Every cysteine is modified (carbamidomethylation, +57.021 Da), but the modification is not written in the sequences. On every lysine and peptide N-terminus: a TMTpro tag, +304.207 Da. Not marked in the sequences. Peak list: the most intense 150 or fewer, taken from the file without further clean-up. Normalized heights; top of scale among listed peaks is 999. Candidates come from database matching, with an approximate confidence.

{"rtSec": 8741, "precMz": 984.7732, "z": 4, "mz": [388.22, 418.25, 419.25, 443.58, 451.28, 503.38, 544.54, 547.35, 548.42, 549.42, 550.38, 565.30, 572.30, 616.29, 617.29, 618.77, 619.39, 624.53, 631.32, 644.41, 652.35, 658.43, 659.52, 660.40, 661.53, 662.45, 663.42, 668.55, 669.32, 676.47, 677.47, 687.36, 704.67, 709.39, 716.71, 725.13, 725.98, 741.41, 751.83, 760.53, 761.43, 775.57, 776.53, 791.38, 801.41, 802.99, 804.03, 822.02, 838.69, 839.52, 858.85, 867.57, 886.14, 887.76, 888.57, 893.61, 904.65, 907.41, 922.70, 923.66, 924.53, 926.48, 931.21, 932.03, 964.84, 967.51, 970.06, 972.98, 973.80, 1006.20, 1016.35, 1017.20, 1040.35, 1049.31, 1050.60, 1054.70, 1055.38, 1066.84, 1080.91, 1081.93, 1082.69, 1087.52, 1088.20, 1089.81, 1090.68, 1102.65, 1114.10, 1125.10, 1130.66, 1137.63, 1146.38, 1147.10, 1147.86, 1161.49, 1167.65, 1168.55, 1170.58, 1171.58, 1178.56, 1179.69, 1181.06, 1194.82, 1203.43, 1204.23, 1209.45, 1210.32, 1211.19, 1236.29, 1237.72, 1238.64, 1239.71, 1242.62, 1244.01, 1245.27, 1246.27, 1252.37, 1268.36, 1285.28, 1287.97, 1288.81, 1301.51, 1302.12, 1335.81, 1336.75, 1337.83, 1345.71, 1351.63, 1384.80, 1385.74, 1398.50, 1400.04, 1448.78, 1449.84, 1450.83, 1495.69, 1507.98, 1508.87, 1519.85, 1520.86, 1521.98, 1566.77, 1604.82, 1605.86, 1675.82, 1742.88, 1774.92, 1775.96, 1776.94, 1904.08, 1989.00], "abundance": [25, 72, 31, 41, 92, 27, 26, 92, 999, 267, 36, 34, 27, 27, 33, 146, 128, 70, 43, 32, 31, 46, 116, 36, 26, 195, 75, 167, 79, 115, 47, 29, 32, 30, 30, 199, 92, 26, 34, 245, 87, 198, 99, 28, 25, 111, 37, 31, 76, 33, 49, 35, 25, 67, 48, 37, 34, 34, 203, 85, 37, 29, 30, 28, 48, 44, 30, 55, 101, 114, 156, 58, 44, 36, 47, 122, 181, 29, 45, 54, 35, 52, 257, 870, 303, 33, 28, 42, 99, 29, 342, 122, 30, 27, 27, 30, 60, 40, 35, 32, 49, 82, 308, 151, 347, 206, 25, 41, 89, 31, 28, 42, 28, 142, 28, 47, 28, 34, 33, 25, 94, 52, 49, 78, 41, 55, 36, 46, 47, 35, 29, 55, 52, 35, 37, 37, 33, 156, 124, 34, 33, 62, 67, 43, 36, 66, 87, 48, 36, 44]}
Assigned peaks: y1 +K 451.28 | y2 +P 548.42 | y3 +Q 676.47 | y4 +V 775.57 | y5 +F 922.70 | y11 1604.82 | y11++ 802.99 | y18++ 1209.45 | y20++ +LA 1301.51 | b6 791.38 | b11 1335.81 | b11++ 668.55 | b12 +L 1448.78 | b12++ 725.13 | b13 +A 1519.85 | b13++ 760.53 | y2 M+1 549.42 | y3 M+1 677.47 | y4 M+1 776.53 | y5 M+1 923.66 | b12 M+1 1449.84 | b13 M+1 1520.86 | y11 M+1 1605.86
Top candidate: VAASASLSNMVLAPLQSMQQNQDPEVFVQPK
Match confidence: high, 90%
PTMs: only the fixed ones | Calculated monoisotopic mass: 3935.0782 Da | Precursor mass error: -3.7 ppm | Source protein: mRNA-decapping enzyme 1A (DCP1A, Q9NPI6) | Organism: Homo sapiens | Precursor neutral mass: 3935.064 Da | Order not shown by the fragments: V1-S6, L7-V11, P14-Q20, N21-V26

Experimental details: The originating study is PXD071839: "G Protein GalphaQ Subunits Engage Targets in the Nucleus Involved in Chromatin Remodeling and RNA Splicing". Sample source (organism): Homo sapiens. Conditions of this sample: strain: HEK293A; material: cells; extract: streptavidin pulldown of biotinylated proteins; multiplexed conditions: Galphaq(Q209L)-TurboID, Galphaq(wild type)-TurboID, TurboID-CaaX control. Digestion: trypsin. Instrument = Orbitrap Fusion; fragmentation = CID. MS2 resolution: low (0.5 m/z tolerance).